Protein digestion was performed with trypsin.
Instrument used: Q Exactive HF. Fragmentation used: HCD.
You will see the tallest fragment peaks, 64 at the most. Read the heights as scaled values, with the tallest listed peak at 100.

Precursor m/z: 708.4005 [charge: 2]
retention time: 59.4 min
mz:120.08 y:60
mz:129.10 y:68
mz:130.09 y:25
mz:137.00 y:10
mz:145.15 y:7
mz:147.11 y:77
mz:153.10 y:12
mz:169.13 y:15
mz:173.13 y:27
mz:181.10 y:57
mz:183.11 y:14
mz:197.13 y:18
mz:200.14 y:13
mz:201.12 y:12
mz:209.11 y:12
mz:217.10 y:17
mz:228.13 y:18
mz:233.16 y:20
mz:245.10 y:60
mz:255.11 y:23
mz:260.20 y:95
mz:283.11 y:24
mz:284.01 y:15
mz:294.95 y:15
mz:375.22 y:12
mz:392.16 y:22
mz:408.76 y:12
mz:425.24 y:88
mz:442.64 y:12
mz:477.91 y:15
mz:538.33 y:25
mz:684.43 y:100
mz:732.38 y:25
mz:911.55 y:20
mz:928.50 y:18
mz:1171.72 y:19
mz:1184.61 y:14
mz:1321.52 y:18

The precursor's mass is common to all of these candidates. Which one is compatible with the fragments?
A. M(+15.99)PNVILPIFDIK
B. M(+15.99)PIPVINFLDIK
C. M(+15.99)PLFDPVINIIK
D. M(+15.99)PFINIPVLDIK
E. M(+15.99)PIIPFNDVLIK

Answer: D (M(+15.99)PFINIPVLDIK). Matching the b and y ions to the spectrum gives 5 for A, 6 for B, 5 for C, 10 for D and 4 for E.

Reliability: 99%
Fragment ions:
120.08 → immonium F
129.10 → y1-H2O
130.09 → y1-NH3
147.11 → y1
169.13 → PV-CO internal
181.10 → b2-CH4SO
197.13 → PV internal
200.14 → IN-CO internal
217.10 → a2
228.13 → IN internal
245.10 → b2
260.20 → y2
375.22 → y3
392.16 → b3
425.24 → PVLD internal
538.33 → PVLDI internal
684.43 → y6
732.38 → b6
911.55 → y8
928.50 → b8
1171.72 → y10